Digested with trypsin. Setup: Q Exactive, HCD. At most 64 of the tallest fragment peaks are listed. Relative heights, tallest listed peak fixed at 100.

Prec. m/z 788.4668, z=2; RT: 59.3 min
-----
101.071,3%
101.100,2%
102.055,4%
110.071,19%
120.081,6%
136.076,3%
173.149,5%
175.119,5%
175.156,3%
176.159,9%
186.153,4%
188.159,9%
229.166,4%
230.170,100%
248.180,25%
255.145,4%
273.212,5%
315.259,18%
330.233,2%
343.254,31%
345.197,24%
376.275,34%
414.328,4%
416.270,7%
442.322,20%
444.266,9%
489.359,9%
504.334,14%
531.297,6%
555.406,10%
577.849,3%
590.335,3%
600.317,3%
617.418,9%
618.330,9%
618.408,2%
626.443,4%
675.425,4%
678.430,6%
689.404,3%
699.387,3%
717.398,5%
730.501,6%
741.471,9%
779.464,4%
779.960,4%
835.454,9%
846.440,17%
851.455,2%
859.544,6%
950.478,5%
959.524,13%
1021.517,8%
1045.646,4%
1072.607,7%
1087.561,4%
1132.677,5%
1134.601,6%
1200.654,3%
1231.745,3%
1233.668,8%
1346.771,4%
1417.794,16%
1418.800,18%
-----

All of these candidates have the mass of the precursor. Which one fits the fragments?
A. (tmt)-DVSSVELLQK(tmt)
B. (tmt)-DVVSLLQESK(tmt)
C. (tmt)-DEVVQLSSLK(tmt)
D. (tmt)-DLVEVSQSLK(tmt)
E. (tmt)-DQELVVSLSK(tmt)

A, namely (tmt)-DVSSVELLQK(tmt). Ion types: b and y; matched: 16 for A, 6 for B, 5 for C, 5 for D and 4 for E.

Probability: 99%
Matched peaks:
376.275: y1
504.334: y2
617.418: y3
730.501: y4
859.544: y5
1045.646: y7
1132.677: y8
1231.745: y9
345.197: b1
444.266: b2
531.297: b3
618.330: b4
717.398: b5
846.440: b6
959.524: b7
1072.607: b8
600.317: b4-H2O
699.387: b5-H2O
416.270: a2
590.335: a4
689.404: a5
779.464: p-H2O^2+
779.960: p-NH3^2+
101.071: imm Q
102.055: imm E
230.170: whole tag